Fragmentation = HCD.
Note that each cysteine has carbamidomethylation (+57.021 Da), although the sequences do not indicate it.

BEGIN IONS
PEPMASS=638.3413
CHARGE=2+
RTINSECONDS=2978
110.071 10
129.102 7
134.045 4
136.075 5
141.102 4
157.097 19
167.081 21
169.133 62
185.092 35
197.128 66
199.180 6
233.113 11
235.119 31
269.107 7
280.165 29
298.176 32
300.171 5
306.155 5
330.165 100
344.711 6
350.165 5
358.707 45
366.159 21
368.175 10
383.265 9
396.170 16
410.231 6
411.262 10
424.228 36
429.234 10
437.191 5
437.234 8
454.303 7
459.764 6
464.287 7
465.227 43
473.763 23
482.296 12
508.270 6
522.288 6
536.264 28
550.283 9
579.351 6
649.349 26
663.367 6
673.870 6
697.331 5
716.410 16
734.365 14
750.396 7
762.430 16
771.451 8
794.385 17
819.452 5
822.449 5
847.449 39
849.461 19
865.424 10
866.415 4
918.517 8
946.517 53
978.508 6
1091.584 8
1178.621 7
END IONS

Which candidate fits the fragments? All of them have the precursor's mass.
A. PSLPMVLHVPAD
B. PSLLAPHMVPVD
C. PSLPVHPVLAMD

Result: B, PSLLAPHMVPVD. Counting the matched b and y ions gives 6 for A, 22 for B and 6 for C.

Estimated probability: 99%
Peak labels: imm. H 110.071 | y1 134.045 | a2 157.097 | b2-H2O 167.081 | VP-CO internal 169.133 | b2 185.092 | VP internal 197.128 | y2 233.113 | PH internal 235.119 | HM internal 269.107 | b3-H2O 280.165 | b3 298.176 | APH internal 306.155 | y3 330.165 | b7²⁺ 358.707 | PHM internal 366.159 | HMV internal 368.175 | a4 383.265 | b4 411.262 | b8²⁺ 424.228 | y4 429.234 | a5 454.303 | b5-H2O 464.287 | PHMV internal 465.227 | b9²⁺ 473.763 | b5 482.296 | b10²⁺ 522.288 | b6 579.351 | y6 697.331 | b7 716.410 | y7 794.385 | a8 819.452 | b8 847.449 | y8 865.424 | a9 918.517 | b9 946.517 | y9 978.508 | y10 1091.584 | y11 1178.621